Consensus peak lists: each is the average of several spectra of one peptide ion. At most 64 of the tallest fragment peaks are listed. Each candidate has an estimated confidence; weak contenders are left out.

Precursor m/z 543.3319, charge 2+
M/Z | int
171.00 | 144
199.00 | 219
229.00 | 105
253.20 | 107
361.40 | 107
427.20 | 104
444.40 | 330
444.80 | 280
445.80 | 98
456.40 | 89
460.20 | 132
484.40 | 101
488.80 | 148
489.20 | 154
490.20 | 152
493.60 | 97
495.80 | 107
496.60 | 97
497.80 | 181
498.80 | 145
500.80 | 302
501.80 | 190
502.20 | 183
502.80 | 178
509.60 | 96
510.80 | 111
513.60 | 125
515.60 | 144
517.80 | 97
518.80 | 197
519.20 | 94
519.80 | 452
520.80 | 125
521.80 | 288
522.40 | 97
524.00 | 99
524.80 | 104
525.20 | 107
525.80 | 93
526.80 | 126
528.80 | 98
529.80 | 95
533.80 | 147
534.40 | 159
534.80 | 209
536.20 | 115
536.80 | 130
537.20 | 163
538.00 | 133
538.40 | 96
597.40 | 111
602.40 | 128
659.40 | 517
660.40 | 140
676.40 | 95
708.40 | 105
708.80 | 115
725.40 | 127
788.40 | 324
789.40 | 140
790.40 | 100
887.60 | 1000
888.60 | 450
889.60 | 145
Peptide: VVVEGIQTLK
Match confidence: near certain, 99%
Modified residues: none
Elemental formula: C49H88N12O15
Matched intensity: 39%
Order taken from the database: T8-K10
Peaks accounted for:
m/z 171.00: a2
m/z 199.00: b2
m/z 361.40: y3
m/z 427.20: b4
m/z 444.40: y8++
m/z 489.20: y4
m/z 534.40: prec-H2O++
m/z 597.40: b6
m/z 602.40: y5
m/z 659.40: y6
m/z 660.40: y6 13C
m/z 708.40: b7-NH3
m/z 725.40: b7
m/z 788.40: y7
m/z 789.40: y7 13C
m/z 887.60: y8
m/z 888.60: y8 13C

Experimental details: The sample is from Danio rerio. Fragmentation mode: CID. MS2 resolution: low (0.5 m/z tolerance).